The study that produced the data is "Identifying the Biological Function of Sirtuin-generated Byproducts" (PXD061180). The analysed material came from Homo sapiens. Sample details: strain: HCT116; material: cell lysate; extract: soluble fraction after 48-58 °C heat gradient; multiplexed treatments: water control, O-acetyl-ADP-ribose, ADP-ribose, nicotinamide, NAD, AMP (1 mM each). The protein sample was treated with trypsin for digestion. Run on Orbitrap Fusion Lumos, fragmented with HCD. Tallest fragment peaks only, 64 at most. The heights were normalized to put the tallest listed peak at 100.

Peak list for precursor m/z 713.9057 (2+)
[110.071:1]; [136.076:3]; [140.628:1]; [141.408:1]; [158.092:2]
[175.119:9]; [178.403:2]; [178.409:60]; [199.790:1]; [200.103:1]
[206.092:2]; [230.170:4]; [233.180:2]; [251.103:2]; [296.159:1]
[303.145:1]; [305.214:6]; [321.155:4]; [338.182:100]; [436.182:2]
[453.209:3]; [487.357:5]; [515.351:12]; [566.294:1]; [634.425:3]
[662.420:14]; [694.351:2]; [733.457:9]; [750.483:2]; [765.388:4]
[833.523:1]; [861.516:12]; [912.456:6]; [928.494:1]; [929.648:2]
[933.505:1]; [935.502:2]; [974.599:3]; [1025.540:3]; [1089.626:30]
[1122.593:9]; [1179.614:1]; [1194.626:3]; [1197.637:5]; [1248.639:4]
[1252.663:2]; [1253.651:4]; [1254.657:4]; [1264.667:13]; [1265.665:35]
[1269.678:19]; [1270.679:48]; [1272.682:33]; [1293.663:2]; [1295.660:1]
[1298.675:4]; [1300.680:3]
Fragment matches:
* 175.119 = y1
* 338.182 = y2
* 453.209 = y3
* 566.294 = y4
* 694.351 = y5
* 765.388 = y6
* 912.456 = y7
* 1025.540 = y8
* 515.351 = b2
* 662.420 = b3
* 733.457 = b4
* 861.516 = b5
* 974.599 = b6
* 1089.626 = b7
* 158.092 = y1-NH3
* 321.155 = y2-NH3
* 436.182 = y3-NH3
* 487.357 = a2
* 634.425 = a3
* 833.523 = a5
* 200.103 = int AQ
* 136.076 = imm. Y
* 305.214 = cleaved tag
Top candidate: (+304.21)-PLFAQLDYR, secure
Modifications: a TMTpro tag on the N-terminus | Calculated monoisotopic mass: 1425.7941 Da | Precursor mass error: +1.9 ppm | Matched intensity: 46% | Bond coverage: 8 of 8 | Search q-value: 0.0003 | Protein match: Lipopolysaccharide-responsive and beige-like anchor protein (LRBA, P50851) | Residues: 478-486 | Precursor neutral mass: 1425.797 Da | Stretches of unproven order: none